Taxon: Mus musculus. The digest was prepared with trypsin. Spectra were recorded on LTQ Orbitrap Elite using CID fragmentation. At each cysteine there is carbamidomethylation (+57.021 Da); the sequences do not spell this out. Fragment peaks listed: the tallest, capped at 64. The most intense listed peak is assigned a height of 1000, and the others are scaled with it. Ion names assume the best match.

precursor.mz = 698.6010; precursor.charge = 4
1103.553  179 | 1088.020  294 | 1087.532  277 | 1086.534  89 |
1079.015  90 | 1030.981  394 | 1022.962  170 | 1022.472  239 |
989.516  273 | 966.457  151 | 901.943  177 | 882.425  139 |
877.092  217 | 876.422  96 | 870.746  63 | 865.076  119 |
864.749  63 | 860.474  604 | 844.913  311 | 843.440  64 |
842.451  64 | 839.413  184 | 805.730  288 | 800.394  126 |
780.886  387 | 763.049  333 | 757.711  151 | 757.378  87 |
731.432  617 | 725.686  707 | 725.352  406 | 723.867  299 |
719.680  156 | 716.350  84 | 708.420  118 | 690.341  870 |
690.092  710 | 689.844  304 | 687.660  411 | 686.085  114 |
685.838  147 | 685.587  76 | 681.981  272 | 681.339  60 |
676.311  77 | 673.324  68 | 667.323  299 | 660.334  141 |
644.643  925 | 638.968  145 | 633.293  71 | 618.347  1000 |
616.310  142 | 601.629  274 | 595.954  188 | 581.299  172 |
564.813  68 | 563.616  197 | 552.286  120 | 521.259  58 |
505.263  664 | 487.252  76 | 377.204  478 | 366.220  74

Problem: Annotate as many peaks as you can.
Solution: y3 +TEK at 377.204; y4 +Q at 505.263; y5 +L at 618.347; y6 +I at 731.432; y6++ at 366.220; y7 +E at 860.474; y8 +E at 989.516; y9 +N at 1103.553; y9++ at 552.286; y10++ +Q at 616.310; y11++ +N at 673.324; b10++ at 581.299; b12++ +GD at 667.323; b13++ +L at 723.867; b14++ +N at 780.886; b15++ +Q at 844.913; b15+++ at 563.616; b16++ +N at 901.943; b16+++ at 601.629; b17++ +E at 966.457; b17+++ at 644.643; b18++ +E at 1030.981; b18+++ at 687.660; b19++ +I at 1087.532; b19+++ at 725.352; b20+++ +L at 763.049; b21+++ +Q at 805.730; b22+++ +T at 839.413; b23+++ +E at 882.425; y4-H2O at 487.252; y7-H2O at 842.451; y7-NH3 at 843.440; y9-NH3 at 1086.534; b18-NH3++ at 1022.472; b19-NH3++ at 1079.015; b19+++ 13C at 725.686

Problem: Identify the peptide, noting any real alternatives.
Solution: KDDEVFRTAVGDLNQNEEILQTEK (prob. 0.99)